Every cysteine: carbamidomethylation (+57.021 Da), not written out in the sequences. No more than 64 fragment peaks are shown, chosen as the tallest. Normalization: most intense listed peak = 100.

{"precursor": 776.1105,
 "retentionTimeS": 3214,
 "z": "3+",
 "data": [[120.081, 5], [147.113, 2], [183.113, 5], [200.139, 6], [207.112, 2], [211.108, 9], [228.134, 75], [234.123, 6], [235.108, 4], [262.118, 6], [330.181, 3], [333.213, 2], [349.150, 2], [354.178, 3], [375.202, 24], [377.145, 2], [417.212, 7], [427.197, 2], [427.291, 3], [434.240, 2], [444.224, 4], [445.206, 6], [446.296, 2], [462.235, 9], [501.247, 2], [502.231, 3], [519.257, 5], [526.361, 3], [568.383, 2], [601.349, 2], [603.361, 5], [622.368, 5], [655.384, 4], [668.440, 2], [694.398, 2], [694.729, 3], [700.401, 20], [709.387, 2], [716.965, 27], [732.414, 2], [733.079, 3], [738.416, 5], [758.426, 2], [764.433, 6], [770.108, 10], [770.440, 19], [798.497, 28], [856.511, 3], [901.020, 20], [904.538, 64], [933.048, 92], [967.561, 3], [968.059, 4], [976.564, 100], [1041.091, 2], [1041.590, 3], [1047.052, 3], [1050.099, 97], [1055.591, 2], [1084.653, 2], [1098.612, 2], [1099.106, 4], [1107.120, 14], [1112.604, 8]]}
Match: INFSGPDYPSIRPPILILSVK
Estimated confidence: very strong
Alternative assignments: -
Molecular formula: C110H176N26O29 | Matched intensity: 87% | Measured neutral mass: 2325.310 Da
Interpreted peaks: 120.08 [imm(F)], 147.11 [y1+], 200.14 [a2+], 207.11 [int FS-CO], 211.11 [b2-NH3+], 228.13 [b2+], 234.12 [int NF-CO], 235.11 [int FS], 262.12 [int NF], 333.21 [y3+], 349.15 [int NFS], 375.20 [b3+], 427.29 [int LILS], 434.24 [a4+], 444.22 [b4-H2O+], 445.21 [b4-NH3+], 446.30 [y4+], 462.24 [b4+], 501.25 [b5-H2O+], 502.23 [b5-NH3+], 519.26 [b5+], 568.38 [y10++], 668.44 [y12++], 700.40 [y19+++], 716.97 [y13++], 738.42 [y20+++], 770.11 [precursor-H2O+++], 770.44 [precursor-NH3+++], 798.50 [y14++], 904.54 [y16++], 933.05 [y17++], 967.56 [y18-H2O++], 968.06 [y18-NH3++], 976.56 [y18++], 1041.59 [y19-NH3++], 1050.10 [y19++], 1098.61 [y20-NH3++], 1099.11 [y20-NH3++ isotope], 1107.12 [y20++]

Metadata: Sample conditions: run type: standard. For these spectra the fragmentation method was HCD. No biological sample was used; the peptides were synthesised.